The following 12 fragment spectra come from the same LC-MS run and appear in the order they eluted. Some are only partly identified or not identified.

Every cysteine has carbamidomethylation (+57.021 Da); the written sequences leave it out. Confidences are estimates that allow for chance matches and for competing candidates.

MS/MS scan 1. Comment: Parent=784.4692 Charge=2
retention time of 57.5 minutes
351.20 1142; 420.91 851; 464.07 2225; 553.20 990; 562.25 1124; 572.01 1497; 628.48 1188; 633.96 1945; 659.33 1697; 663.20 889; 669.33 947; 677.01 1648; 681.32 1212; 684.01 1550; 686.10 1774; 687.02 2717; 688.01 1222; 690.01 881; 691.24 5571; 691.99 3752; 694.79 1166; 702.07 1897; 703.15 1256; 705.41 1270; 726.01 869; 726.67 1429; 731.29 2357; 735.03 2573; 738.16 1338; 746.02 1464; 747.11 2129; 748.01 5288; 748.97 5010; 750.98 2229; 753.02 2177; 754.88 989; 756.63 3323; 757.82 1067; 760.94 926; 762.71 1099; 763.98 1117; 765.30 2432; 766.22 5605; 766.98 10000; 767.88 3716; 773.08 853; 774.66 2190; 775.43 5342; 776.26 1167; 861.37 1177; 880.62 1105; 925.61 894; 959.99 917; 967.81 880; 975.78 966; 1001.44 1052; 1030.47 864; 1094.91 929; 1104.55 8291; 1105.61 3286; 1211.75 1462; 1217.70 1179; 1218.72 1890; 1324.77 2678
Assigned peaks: {"y10": 1104.55, "prec-H2O++": 775.43, "y10 M+1": 1105.61, "b13": 1324.77, "b5": 464.07, "b12": 1211.75, "y11": 1217.70, "b4": 351.20}
Putative peptide: HGGVIPNINPVLLPK, 20% or HGGVLPNINPVLLPK, 20%

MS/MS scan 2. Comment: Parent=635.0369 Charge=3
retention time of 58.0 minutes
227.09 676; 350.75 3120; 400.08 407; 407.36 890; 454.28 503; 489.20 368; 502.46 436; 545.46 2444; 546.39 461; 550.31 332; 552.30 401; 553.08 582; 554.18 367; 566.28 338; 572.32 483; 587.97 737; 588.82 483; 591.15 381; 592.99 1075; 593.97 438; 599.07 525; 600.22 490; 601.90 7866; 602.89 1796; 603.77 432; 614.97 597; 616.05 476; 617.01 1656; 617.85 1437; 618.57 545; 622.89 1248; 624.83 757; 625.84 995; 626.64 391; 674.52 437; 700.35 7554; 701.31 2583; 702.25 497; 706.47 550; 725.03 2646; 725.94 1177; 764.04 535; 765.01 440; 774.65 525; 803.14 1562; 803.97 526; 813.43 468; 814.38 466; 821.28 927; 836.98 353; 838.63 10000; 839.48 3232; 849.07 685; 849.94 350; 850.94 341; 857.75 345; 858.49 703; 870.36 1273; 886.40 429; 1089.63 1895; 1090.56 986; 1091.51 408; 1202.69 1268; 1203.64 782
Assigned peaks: {"y17++": 838.63, "b13++": 601.90, "y6": 700.35, "y6++": 350.75, "y14++": 725.03, "y6 M+1": 701.31, "b12++": 545.46, "b12": 1089.63, "y16++": 803.14, "b13": 1202.69, "b13-H2O++": 592.99, "b12 M+1": 1090.56, "b17++": 821.28, "y7++": 407.36, "b13 M+1": 1203.64, "b9-H2O": 858.49, "b2": 227.09, "b16++": 764.04, "y15++": 774.65, "b5": 454.28, "y7": 813.43, "y13++": 674.52, "y4": 489.20}
Putative peptide: LLAGVTIAHGGVIPNINSR selected as M+1, 99%
Formula: C84H144N26O24; Matched intensity: 64%

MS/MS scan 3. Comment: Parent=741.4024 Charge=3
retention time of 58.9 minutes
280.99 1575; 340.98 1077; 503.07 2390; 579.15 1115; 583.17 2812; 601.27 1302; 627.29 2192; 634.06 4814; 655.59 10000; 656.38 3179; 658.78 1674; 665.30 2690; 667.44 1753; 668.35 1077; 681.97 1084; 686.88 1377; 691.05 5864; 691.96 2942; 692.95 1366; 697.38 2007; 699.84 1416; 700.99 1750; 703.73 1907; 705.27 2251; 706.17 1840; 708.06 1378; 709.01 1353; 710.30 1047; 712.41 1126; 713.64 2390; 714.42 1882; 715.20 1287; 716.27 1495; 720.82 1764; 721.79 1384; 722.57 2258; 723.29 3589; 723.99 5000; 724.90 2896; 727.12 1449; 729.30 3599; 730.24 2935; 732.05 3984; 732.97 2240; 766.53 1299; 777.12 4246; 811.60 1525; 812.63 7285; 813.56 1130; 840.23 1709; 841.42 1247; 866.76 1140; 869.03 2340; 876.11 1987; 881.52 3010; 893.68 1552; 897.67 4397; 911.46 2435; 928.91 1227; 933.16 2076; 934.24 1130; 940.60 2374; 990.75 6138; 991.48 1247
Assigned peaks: no assignments
Putative peptide: unknown

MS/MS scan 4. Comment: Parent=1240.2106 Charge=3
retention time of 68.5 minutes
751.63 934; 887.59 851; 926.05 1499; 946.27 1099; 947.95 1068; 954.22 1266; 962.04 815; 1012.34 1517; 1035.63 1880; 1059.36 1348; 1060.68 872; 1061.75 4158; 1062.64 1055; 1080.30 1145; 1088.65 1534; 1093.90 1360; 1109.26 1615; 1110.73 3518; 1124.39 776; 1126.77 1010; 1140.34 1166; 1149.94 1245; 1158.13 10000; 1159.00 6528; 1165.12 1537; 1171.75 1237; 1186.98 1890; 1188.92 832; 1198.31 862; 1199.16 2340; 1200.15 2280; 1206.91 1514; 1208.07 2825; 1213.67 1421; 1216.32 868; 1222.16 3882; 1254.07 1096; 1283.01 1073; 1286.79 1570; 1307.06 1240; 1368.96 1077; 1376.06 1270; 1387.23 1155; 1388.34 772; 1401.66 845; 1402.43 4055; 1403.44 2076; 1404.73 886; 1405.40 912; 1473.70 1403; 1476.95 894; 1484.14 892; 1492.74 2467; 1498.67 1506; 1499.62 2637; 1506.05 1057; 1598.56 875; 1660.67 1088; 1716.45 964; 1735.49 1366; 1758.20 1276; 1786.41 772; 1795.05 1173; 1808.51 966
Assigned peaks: {"y23++": 1158.13, "b13": 1402.43, "b14": 1499.62, "b13 M+1": 1403.44, "y34+++": 1186.98, "y20++": 1012.34, "y12-H2O": 1213.67, "y26++": 1307.06, "b27++": 1387.23, "b31++": 1598.56, "b11-H2O": 1216.32}
Putative peptide: SAAHDDDDDYEPAPPPPPPAGDEEGDDPINVVFAGK selected as M+2, 90%
Formula: C161H230N40O62; Matched intensity: 26%

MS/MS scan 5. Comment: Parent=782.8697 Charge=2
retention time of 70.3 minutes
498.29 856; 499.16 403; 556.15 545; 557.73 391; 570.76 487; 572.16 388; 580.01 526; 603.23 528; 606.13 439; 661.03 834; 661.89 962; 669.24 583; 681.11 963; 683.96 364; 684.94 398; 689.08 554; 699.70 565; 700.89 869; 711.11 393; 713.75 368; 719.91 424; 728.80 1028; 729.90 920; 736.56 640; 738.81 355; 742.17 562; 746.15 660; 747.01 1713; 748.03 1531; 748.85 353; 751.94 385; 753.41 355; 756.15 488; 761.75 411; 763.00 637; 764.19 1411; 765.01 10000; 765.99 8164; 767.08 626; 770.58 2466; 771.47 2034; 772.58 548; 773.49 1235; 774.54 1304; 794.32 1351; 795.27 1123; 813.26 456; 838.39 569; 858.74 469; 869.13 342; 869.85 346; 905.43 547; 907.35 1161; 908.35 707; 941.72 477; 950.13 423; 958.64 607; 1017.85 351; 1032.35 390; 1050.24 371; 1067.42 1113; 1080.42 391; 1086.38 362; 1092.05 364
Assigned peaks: {"b7": 770.58, "y7": 794.32, "prec-H2O++": 773.49, "y8": 907.35, "y12++": 661.03, "y8 M+1": 908.35, "y5": 606.13, "b7-NH3": 753.41}
Putative peptide: GWDQGILGMCIGEK selected as M+1, 45%

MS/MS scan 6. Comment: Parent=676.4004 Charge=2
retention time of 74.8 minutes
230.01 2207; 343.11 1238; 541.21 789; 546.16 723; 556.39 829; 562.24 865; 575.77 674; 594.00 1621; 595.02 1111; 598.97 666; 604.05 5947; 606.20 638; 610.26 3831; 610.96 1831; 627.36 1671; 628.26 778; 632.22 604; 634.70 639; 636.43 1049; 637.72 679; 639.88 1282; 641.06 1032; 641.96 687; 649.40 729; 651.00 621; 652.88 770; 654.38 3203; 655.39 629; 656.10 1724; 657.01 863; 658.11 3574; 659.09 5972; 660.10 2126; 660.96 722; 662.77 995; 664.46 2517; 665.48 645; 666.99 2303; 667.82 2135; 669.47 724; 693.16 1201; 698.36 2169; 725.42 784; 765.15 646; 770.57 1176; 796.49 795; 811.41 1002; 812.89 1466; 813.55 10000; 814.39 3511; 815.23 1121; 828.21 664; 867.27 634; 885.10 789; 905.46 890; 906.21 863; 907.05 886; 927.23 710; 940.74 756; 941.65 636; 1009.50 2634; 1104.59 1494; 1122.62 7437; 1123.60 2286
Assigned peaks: {"b13": 1122.62, "y7-NH3": 610.26, "b7": 654.38, "b12": 1009.50, "b13 M+1": 1123.60, "y2": 230.01, "y8": 698.36, "y7": 627.36, "b13-H2O": 1104.59, "y3": 343.11, "b7-H2O": 636.43, "y9": 811.41, "y6": 556.39, "b9": 796.49, "b6": 541.21, "b8": 725.42, "y7 M+1": 628.26, "b7 M+1": 655.39}
Putative peptide: LLGGVTIAAGGVLPN, 90%
Formula: C61H106N16O18; Matched intensity: 33%

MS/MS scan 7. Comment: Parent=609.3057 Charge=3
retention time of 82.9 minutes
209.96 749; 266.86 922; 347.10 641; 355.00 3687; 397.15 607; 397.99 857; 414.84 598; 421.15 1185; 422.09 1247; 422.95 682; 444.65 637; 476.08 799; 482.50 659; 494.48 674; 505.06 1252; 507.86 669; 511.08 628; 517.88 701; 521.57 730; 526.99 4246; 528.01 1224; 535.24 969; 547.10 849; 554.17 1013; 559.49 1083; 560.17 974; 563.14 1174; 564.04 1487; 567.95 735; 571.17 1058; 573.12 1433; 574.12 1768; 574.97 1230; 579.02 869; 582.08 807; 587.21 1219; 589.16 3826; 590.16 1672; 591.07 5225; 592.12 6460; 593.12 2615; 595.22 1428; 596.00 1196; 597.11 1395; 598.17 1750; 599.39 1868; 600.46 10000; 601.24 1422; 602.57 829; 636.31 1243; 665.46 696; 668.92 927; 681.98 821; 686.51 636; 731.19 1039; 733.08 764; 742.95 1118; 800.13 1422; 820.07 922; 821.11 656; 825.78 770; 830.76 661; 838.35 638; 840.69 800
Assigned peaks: {"b11++": 595.22, "y6": 636.31, "y3": 347.10, "y8": 838.35}
Putative peptide: NALNVEQAFMAMSASIK selected as M+1, 65%

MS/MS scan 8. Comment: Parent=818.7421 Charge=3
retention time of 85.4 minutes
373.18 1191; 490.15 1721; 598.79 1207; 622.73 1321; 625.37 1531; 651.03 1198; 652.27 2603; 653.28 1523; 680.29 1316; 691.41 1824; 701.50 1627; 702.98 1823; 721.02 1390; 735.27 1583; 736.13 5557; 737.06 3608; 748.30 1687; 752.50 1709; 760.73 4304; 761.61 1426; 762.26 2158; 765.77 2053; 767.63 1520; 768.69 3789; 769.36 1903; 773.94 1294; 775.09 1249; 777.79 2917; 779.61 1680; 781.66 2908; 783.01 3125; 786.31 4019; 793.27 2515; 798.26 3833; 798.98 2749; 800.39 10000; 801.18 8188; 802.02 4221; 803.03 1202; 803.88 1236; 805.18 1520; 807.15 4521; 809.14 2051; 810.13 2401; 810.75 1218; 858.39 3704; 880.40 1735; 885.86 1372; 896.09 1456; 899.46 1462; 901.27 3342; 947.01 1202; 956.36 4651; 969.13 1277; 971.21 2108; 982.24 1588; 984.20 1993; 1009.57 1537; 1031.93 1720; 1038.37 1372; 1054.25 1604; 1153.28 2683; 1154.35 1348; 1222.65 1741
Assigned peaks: {"y14++": 858.39, "b16++": 901.27, "y16++": 971.21, "y7": 880.40, "y4": 490.15, "b18++": 1031.93, "y6-H2O": 748.30, "y8": 1009.57, "y10++": 651.03, "y3-H2O": 373.18}
Putative peptide: NEGLVLLADEVYQENIYVEDK selected as M+1, 80%

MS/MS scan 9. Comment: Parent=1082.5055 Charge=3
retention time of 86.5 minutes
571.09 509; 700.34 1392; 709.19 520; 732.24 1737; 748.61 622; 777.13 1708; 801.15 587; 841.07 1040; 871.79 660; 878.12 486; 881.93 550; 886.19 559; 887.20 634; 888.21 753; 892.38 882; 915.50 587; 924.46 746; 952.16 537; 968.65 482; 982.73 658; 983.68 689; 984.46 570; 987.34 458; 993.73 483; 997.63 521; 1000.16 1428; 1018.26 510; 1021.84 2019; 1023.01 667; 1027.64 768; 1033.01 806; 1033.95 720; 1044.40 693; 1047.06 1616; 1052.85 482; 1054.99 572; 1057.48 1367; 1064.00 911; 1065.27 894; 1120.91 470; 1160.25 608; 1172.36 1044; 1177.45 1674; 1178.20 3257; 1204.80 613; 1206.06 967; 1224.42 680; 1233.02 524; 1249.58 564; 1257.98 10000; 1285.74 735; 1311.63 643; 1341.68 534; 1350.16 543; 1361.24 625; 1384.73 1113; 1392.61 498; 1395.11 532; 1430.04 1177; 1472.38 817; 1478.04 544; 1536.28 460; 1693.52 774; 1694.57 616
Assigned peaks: {"y22++": 1257.98, "y18++": 1021.84, "b7": 732.24, "y14++": 777.13, "y21++": 1177.45, "y6": 700.34, "y9": 1057.48, "b26++": 1430.04, "y10": 1172.36, "y15++": 841.07, "b8": 892.38, "b15": 1693.52, "y11": 1285.74, "b15 M+1": 1694.57, "b28++": 1536.28}
Putative peptide: DGMDEAICPVDSFQQGPILDDEINQAIVR, 90%
Formula: C137H217N37O50S2; Matched intensity: 43%

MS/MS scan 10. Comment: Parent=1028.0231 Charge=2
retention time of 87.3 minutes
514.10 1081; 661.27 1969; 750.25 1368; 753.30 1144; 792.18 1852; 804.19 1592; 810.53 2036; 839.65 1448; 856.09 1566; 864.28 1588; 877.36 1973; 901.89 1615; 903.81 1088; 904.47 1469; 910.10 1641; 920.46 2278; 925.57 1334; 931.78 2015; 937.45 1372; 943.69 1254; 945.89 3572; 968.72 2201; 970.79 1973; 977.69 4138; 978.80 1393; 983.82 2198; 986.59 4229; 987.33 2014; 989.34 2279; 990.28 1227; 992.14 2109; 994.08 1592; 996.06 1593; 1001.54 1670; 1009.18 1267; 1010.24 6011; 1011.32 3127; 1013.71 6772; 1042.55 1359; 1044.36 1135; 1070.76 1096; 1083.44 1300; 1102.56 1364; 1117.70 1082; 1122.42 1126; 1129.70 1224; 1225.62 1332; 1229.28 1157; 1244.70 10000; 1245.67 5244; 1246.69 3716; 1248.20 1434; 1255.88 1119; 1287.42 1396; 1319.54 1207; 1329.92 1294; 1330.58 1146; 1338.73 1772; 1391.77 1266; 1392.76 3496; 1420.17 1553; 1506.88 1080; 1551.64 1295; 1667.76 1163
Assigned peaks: {"y11": 1244.70, "y11 M+1": 1245.67, "y8": 920.46, "b7": 810.53, "b7-H2O": 792.18, "y12": 1391.77, "y13": 1506.88}
Putative peptide: VMSETDFPNLPYLMAVVK selected as M+1, 70%

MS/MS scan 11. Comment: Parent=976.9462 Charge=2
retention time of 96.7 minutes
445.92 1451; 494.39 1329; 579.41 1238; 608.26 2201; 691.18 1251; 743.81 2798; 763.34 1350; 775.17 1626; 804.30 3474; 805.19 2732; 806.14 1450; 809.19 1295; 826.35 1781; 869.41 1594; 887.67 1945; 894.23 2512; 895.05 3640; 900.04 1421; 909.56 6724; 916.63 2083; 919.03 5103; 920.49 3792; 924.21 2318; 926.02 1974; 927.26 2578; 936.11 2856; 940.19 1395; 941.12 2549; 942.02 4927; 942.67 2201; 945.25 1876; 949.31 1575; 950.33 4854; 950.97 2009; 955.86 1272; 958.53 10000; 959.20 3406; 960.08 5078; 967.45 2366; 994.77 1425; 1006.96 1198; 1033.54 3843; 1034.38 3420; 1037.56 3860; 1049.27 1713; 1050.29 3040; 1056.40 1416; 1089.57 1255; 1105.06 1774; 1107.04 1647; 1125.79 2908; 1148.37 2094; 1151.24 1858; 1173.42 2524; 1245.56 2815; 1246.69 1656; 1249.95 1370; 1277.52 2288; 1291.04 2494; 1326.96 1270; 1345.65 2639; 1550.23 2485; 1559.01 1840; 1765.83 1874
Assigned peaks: no assignments
Putative peptide: none found

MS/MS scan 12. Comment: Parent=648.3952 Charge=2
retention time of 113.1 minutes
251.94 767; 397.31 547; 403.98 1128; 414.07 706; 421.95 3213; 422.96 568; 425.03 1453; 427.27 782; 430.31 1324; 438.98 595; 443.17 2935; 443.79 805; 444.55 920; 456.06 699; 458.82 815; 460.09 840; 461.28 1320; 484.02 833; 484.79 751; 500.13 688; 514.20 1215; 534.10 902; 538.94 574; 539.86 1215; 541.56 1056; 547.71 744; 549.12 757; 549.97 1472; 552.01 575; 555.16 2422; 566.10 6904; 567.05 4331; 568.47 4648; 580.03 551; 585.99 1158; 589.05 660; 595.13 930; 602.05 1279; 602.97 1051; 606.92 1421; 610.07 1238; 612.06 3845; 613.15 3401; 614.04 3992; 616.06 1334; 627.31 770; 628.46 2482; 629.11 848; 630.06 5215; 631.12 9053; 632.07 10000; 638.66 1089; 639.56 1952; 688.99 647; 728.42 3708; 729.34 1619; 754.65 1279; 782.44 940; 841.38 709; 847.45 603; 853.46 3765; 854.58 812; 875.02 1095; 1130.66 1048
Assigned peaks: {"b5": 568.47, "b8": 853.46, "y7": 728.42, "y4": 443.17, "prec-H2O++": 639.56, "y7 M+1": 729.34, "y5": 514.20, "b7": 782.44, "b8 M+1": 854.58, "a4": 427.27, "y8": 841.38}
Putative peptide: DILLLDVAPLTL, 40%

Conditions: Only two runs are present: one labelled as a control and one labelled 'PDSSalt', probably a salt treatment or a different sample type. Protease: trypsin. The peptide ions were fragmented by CID. Fragment m/z values are accurate only to about 0.5.